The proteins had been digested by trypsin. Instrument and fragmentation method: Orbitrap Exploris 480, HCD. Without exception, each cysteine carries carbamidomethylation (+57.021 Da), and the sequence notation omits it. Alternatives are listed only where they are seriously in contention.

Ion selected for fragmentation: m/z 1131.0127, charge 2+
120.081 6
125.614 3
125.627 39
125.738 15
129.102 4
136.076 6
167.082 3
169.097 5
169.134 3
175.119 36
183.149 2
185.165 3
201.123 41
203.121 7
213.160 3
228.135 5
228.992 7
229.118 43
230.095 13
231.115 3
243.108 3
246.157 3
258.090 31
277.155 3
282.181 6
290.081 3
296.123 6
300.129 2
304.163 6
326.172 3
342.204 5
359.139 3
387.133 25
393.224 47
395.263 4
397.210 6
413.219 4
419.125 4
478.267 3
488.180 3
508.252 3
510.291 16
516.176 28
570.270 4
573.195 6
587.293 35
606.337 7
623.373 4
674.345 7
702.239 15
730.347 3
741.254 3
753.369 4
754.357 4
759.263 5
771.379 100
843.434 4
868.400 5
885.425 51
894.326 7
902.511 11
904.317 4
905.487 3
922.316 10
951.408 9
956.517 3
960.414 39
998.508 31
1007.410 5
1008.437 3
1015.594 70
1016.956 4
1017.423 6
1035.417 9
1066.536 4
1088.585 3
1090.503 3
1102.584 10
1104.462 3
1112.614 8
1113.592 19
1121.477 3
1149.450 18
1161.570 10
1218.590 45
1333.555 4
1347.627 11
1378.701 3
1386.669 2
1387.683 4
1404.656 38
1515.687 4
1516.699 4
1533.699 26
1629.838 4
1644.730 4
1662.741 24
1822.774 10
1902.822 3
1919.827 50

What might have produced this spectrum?
- DLLPCEEGEGYLNPSPWER	99%

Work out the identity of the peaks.
mz,ion
175.119,y(1) +R
304.163,y(2) +E
587.293,y(4) +PW
771.379,y(6) +PS
885.425,y(7) +N
998.508,y(8) +L
1161.570,y(9) +Y
1218.590,y(10) +G
1347.627,y(11) +E
1404.656,y(12) +G
1533.699,y(13) +E
1662.741,y(14) +E
1822.774,y(15) +C
1919.827,y(16) +P
960.414,y(16)^2
1016.956,y(17)^2 +L
229.118,b(2) +DL
342.204,b(3) +L
570.270,y(4)-NH3
753.369,y(6)-H2O
754.357,y(6)-NH3
868.400,y(7)-NH3
1515.687,y(13)-H2O
1644.730,y(14)-H2O
951.408,y(16)-H2O^2
1008.437,y(17)-NH3^2
201.123,a(2)
228.135,internal LN
230.095,internal PC-CO
258.090,internal PC
277.155,internal YL
290.081,internal CE
387.133,internal PCE
419.125,internal CEE
516.176,internal PCEE
573.195,internal PCEEG
702.239,internal PCEEGE
136.076,imm Y
1516.699,y(13)-H2O isotope

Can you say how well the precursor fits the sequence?
The error is +0.1 ppm, given a calculated m/z of 1131.0126.

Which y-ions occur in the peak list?
y1, y2, y4, y6, y7, y8, y9, y10, y11, y12, y13, y14, y15, y16 and y17.

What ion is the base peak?
mz=771.379; ion=y(6); description=the last 6 residues (PSPWER), charge 1+

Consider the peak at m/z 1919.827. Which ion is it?
m/z 1919.827 is labelled y(16), which refers to the last 16 residues (PCEEGEGYLNPSPWER), charge 1+.